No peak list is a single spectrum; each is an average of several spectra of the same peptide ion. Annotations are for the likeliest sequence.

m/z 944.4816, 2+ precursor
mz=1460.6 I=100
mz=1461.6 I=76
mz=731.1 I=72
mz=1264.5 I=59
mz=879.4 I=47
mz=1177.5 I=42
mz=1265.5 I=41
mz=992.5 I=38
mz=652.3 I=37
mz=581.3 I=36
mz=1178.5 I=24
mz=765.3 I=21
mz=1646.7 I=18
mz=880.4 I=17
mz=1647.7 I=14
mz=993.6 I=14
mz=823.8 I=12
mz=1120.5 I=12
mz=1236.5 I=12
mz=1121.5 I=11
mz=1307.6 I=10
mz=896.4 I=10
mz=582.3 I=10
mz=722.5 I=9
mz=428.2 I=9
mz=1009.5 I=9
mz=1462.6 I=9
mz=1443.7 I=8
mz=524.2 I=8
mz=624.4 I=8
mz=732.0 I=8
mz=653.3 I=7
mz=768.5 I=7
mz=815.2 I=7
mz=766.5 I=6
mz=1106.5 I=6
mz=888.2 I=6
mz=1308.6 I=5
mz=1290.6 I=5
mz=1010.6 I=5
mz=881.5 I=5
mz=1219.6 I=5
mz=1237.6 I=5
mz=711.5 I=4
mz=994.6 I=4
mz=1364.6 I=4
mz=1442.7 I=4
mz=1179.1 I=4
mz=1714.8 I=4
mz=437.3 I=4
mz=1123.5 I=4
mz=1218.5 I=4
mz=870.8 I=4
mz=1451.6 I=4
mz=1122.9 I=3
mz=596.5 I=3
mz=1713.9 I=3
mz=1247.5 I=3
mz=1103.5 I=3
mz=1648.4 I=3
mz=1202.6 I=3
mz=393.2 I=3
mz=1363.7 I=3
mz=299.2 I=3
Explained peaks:
b3: 299.2
b4: 428.2
y3: 437.3
y4: 524.2
y5: 581.3
y5 13C: 582.3
b6: 624.4
y6: 652.3
y6 13C: 653.3
y14^2: 731.1
y7: 765.3
b8: 768.5
y16^2: 823.8
y8: 879.4
y8 13C: 880.4
b9: 896.4
y9: 992.5
y9 13C: 993.6
b10: 1009.5
b10 13C: 1010.6
y10-17: 1103.5
b11-17: 1106.5
y10: 1120.5
b11: 1123.5
y11: 1177.5
y11 13C: 1178.5
b12-18: 1218.5
b12-17: 1219.6
b12: 1236.5
b12 13C: 1237.6
y12-17: 1247.5
y12: 1264.5
y12 13C: 1265.5
b13-17: 1290.6
b13: 1307.6
b13 13C: 1308.6
y13: 1363.7
b14: 1364.6
y14-18: 1442.7
y14-17: 1443.7
b15: 1451.6
y14: 1460.6
y14 13C: 1461.6
y16: 1646.7
y16 13C: 1647.7
b17: 1713.9
b17 13C: 1714.8
Rank 1: IQGEPVSGQLNLAGSFDR
Confidence in the match: 0.99
Close rivals: none
Modifications: none

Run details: The sample originates from Escherichia coli. Frag. method: CID. Expect fragment mass errors of up to 0.5 m/z.